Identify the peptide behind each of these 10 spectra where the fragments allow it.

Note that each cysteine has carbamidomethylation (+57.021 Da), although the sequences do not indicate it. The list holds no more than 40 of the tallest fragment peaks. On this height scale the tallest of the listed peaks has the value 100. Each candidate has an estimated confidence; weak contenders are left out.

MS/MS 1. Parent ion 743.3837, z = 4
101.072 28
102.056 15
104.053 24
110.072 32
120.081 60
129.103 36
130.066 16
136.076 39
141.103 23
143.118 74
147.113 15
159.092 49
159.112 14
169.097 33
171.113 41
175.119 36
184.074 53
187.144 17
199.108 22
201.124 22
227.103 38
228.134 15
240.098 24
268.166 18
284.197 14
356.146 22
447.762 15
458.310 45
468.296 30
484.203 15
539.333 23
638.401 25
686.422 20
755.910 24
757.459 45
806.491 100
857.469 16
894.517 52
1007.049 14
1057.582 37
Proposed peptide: GILSDGTPEEQQSVQQTLYHALDVALR at M+2
Confidence: probable, 85%
Alternative assignments: none
Bond coverage: 9 of 26 | Observed mass: 2969.506 Da (M+2 peak) | Order not fixed by the main ion series: G1-I2, S4-Q12, S13-L18, L22-D23, V24-L26
Identified fragments:
a2 143.118
y8 894.517
y7 757.459
y4 458.310
b2 171.113
imm(Y) 136.076
y9 1057.582
y1 175.119
imm(H) 110.072
imm(Q) 101.072
y13-NH3^2 755.910
int. PEE 356.146
y6 686.422
y15^2 857.469
imm(E) 102.056
int. PEEQ 484.203
y8^2 447.762
b3 284.197

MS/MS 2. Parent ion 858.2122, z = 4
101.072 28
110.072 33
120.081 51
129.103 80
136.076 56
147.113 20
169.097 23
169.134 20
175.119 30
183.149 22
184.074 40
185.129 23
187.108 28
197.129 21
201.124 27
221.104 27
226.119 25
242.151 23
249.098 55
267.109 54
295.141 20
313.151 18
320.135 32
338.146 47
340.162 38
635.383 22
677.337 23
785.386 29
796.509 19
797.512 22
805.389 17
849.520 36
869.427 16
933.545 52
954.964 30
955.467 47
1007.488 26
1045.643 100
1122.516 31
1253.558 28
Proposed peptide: EHALLAYTLGVKQLIVAINKMDTTQWSQTR at M+1
Confidence: uncertain, 55%
Alternative assignments: EHALLAYTLGVKQLIVAIN[+0.9840]KMDTTQWSQTR (outside chance, 25%); EHALLAYTLGVKQ[+0.9840]LIVAINKMDTTQWSQTR (outside chance, 5%)
A deamidated peptide is hard to tell from a heavier isotope of the unmodified one.
Observed mass: 3428.820 Da (M+1 peak)
Identified fragments, taking the likeliest candidate:
imm(Y) 136.076
b2-H2O 249.098
b2 267.109
b3 338.146
imm(H) 110.072
b3-H2O 320.135
y9 1122.516
y1 175.119
y10 1253.558
imm(Q) 101.072
y8 1007.488
b4^2 226.119
y5 677.337
y6 805.389

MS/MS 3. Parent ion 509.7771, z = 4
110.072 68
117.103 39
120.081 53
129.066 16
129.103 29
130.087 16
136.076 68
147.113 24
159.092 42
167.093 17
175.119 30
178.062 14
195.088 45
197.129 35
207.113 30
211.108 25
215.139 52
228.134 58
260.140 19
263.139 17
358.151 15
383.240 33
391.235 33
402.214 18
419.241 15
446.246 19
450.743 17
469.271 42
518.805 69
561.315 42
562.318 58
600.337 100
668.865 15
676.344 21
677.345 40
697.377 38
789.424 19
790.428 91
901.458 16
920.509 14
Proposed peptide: ELITWGHYVAAANAR[+14.0157]PPR
Confidence: outside chance, 35%
Alternative assignments: none
Observed mass: 2035.079 Da
Identified fragments:
y11^2 600.337
y10^2 518.805
imm(Y) 136.076
imm(H) 110.072
a2 215.139
int. GH 195.088
y9^2 469.271
imm(W) 159.092
y13^2 697.377
y1 175.119
y12^3 446.246
int. YV 263.139
int. GH-CO 167.093
y12^2 668.865
int. GHY 358.151
y9-NH3 920.509

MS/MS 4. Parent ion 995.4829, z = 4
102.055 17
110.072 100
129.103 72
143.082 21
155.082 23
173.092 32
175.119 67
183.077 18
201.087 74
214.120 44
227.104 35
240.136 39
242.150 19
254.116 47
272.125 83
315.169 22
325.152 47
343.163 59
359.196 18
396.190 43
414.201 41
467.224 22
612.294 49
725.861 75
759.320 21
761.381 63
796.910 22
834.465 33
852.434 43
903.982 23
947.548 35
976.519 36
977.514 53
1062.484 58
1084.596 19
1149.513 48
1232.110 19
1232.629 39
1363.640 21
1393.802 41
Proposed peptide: EAAAAAAAEKGEEDEAPESEDVHFEPVIHLTEKVETK at M+2
Confidence: probable, 90%
Alternative assignments: none
Bond coverage: 10 of 36 | Observed mass: 3977.902 Da (M+2 peak) | Order not fixed by the main ion series: E1-A2, A6-A16, P17-V22, H23-E25, P26-I28, T31-K37
Identified fragments:
imm(H) 110.072
b3 272.125
b2 201.087
y1-H2O 129.103
b4 343.163
b3-H2O 254.116
b4-H2O 325.152
int. AAA 214.120
b5-H2O 396.190
y12 1393.802
b5 414.201
y8 947.548
int. PE 227.104
y7 834.465
a2 173.092
y15^2 903.982
b6-H2O 467.224
a4 315.169
int. AA 143.082
y21^2 1232.110
y9 1084.596
y3-H2O 359.196
b2-H2O 183.077
a1 102.055

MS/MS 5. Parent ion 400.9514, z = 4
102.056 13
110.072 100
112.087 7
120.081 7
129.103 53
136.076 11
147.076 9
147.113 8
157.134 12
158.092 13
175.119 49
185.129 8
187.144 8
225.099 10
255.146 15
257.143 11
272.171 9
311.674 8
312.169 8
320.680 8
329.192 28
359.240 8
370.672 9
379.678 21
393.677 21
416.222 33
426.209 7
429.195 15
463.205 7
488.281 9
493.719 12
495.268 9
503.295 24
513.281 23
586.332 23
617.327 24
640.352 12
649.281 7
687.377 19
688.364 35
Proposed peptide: SSDKGLCGGVHSGLAR
Confidence: favoured, 80%
Alternative assignments: none
Observed mass: 1599.776 Da
Identified fragments:
imm(H) 110.072
y1 175.119
y5 503.295
y1-NH3 158.092
y6 640.352
a2 147.076
y6-NH3^2 312.169
y3 359.240
y6-H2O^2 311.674
y6^2 320.680
imm(R-NH3) 112.087

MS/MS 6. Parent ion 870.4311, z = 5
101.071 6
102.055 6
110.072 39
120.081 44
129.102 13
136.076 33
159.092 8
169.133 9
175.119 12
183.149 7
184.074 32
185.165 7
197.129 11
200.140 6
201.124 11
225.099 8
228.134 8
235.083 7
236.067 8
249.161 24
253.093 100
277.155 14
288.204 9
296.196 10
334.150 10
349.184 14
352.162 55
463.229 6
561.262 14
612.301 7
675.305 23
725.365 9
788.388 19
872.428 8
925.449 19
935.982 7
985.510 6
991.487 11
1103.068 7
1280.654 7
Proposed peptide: DHVPVIYHDFLVSETGFDAPVHTLTLEQ[+0.9840]FLHINPDSSR at M+1
Confidence: uncertain, 45%
Alternative assignments: DHVPVIYHDFLVSETGFDAPVHTLTLEQFLHINPDSSR at M+2 (uncertain, 45%)
A deamidated peptide is hard to tell from a heavier isotope of the unmodified one.
Observed mass: 4347.119 Da (M+1 peak)
Identified fragments, taking the likeliest candidate:
b2 253.093
b3 352.162
imm(F) 120.081
imm(H) 110.072
imm(Y) 136.076
int. IY-CO 249.161
y6 675.305
y7 788.388
y8 925.449
y3 349.184
int. IY 277.155
y5 561.262
y1 175.119
int. VP 197.129
int. VPV 296.196
b3-H2O 334.150
int. VP-CO 169.133
int. PVIYHD 725.365
a2 225.099
int. IN 228.134
b2-H2O 235.083
b10^2 612.301
y19^2 1103.068
imm(E) 102.055
int. IN-CO 200.140
y8^2 463.229

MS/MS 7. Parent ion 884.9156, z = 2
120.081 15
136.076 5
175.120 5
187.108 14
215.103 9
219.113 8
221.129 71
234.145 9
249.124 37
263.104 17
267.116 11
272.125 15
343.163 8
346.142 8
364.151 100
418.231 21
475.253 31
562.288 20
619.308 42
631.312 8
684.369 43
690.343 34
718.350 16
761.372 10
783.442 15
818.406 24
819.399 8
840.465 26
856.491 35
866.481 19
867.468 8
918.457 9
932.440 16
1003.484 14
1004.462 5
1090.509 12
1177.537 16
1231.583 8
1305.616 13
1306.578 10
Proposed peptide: TFDVGASSANGAAGSGPSSK at M+1
Confidence: secure, 99%
Alternative assignments: none
Bond coverage: 15 of 19 | Observed mass: 1767.817 Da (M+1 peak) | Order not fixed by the main ion series: T1-F2, G5-A6, P17-S18, S19-K20
Identified fragments:
b3 364.151
a2 221.129
y7 619.308
b2 249.124
y8 690.343
y5 475.253
y10 818.406
y4 418.231
y6 562.288
int. FD 263.104
y14 1177.537
y11 932.440
imm(F) 120.081
int. DVG 272.125
int. DV-CO 187.108
y12 1003.484
y16 1305.616
y13 1090.509
y9 761.372
y2 234.145
int. DV 215.103
b3-H2O 346.142
int. DVGA 343.163

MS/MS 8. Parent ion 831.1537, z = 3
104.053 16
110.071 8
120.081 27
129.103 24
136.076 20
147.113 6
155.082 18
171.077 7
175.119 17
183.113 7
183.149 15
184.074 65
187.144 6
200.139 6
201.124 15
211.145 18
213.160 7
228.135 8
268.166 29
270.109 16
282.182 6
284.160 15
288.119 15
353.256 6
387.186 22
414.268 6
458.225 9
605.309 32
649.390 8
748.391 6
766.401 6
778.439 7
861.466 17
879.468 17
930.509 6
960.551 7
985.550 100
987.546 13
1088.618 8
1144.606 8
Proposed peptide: LPPELVETISTVLLPGLIPTMTR at M+1
Confidence: probable, 90%
Alternative assignments: none
Bond coverage: 7 of 22 | Observed mass: 2490.439 Da (M+1 peak) | Order not fixed by the main ion series: L1-P2, P3-V6, I9-L14, P15-I18, P19-T22
Identified fragments:
y9 985.550
y5 605.309
int. LPG 268.166
b2 211.145
b8 879.468
y1 175.119
b8-H2O 861.466
imm(M) 104.053
a2 183.149
b6 649.390
b7 778.439

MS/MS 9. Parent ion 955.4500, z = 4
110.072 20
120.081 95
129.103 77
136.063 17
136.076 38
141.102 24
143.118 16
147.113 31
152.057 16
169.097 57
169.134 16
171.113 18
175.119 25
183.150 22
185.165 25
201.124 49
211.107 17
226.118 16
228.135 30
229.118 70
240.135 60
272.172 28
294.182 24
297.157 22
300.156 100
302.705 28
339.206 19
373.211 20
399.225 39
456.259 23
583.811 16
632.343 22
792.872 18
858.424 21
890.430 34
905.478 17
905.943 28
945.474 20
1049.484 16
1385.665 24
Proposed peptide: DLAVVDCSPLTLPAAVSCAPVS[+79.9663]PHSM[+15.9949]TPSSAFPSPR at M+1
Confidence: uncertain, 40%
Alternative assignments: DLAVVDCSPLTLPAAVSCAPVSPHSM[+15.9949]T[+79.9663]PSSAFPSPR at M+1 (outside chance, 35%); DLAVVDCSPLTLPAAVSCAPVSPHS[+79.9663]M[+15.9949]TPSSAFPSPR at M+1 (outside chance, 5%)
The site of the modification is ambiguous.
Observed mass: 3817.771 Da (M+1 peak)
Identified fragments, taking the likeliest candidate:
b3 300.156
imm(F) 120.081
b2 229.118
int. PAA 240.135
int. PA 169.097
a2 201.124
b4 399.225
y17-H3PO4^2 890.430
y2 272.172
y1 175.119
int. PA-CO 141.102
y4 456.259
imm(H) 110.072
y9 945.474
int. PAAV 339.206
int. AV 171.113
b2-H2O 211.107
int. AV-CO 143.118
y20-H3PO4^2 1049.484

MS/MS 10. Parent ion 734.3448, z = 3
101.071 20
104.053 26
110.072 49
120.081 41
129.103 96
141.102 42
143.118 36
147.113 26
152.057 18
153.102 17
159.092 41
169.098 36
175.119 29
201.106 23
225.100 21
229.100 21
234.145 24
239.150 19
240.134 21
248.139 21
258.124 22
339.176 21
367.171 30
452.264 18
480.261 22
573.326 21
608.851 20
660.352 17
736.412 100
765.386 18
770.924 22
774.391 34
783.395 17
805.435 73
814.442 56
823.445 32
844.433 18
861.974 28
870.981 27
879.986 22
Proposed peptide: APMIQKPGNT[+79.9663]FGMSSPIESK at M+1
Confidence: uncertain, 50%
Alternative assignments: APMIQKPGNTFGMS[+79.9663]SPIESK at M+1 (outside chance, 25%); APMIQKPGNTFGMSS[+79.9663]PIESK at M+1 (outside chance, 5%)
The site of the modification is ambiguous.
Observed mass: 2200.013 Da (M+1 peak)
Identified fragments, taking the likeliest candidate:
y1-H2O 129.103
b8-H2O 805.435
a2 141.102
imm(F) 120.081
b2 169.098
b8 823.445
imm(M) 104.053
y1 147.113
y2 234.145
y5 573.326
imm(Q) 101.071
y6 660.352

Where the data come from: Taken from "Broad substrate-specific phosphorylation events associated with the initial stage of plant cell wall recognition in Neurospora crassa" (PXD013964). The sample originates from Neurospora crassa. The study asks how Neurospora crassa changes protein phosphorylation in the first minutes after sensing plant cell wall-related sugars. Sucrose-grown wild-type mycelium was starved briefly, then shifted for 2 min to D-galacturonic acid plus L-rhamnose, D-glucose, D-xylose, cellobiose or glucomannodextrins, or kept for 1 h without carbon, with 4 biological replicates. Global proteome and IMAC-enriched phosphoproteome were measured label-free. Mycelia lysed, reduced, alkylated, trypsin digested, C18 desalted; 200 µg peptides enriched for phosphopeptides by Fe3+-NTA IMAC; label-free LC-MS/MS on Q Exactive (HF) for global and phospho-proteome. Digestion of the proteins employed trypsin.